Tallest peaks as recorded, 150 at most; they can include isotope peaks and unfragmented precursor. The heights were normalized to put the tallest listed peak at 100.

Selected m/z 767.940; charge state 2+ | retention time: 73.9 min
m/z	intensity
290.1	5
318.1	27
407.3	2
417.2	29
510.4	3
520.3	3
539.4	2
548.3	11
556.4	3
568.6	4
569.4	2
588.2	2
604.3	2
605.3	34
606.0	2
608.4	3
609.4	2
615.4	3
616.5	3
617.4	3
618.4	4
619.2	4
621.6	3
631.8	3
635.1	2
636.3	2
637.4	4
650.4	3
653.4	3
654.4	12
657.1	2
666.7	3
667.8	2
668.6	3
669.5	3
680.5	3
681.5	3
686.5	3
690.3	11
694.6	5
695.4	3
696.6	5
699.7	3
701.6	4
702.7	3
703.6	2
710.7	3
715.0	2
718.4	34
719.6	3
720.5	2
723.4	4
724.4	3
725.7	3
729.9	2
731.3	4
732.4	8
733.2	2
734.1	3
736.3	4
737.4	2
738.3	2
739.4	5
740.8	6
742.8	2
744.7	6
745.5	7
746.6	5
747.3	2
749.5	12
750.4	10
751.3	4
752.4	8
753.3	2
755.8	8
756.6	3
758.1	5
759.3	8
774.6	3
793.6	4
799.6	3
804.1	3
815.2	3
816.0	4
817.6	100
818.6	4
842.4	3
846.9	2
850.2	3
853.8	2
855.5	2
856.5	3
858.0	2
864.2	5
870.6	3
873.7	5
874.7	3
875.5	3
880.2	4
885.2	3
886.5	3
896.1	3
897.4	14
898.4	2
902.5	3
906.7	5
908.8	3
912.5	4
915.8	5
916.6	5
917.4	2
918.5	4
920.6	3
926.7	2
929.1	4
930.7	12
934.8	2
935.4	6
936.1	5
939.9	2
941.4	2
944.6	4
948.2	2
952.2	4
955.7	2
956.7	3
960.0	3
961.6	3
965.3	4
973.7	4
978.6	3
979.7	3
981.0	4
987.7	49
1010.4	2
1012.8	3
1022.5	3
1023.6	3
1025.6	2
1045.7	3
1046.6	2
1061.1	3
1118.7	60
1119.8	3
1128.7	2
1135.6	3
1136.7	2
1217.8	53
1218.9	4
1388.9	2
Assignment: (+26.02)-YQVMGIPSLLIFK, probability 85%
Modified residues: an acetaldehyde adduct on the N-terminus | Backbone bonds with an ion: 7 of 12 | Source protein: Thioredoxin-like protein YdbP (ydbP, P96611) | Protein's organism: Bacillus subtilis | Measured neutral mass: 1533.865 Da
Fragment matches: y7 = 817.6 | y10 = 1118.7 | y11 = 1217.8 | y9 = 987.7 | b5 = 605.3 | b6 = 718.4 | b3 = 417.2 | b2 = 318.1 | y8 = 930.7 | b4 = 548.3 | a6 = 690.3 | a2 = 290.1 | y7 iso1 = 818.6 | y11 iso1 = 1218.9 | b8 = 902.5 | y5-H2O = 615.4 | y10 iso1 = 1119.8 | b10 = 1128.7 | y3 = 407.3

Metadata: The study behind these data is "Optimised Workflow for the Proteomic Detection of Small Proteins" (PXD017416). The specimen is from Bacillus subtilis subsp. subtilis str. 168. Sample details: strain: 168 trp+; material: cells (intracellular proteins); extract: Lys-C digest; method: LTQ Orbitrap Elite, CID. Ions fragmented via CID. The fragment scans are low resolution (about ±0.5 m/z).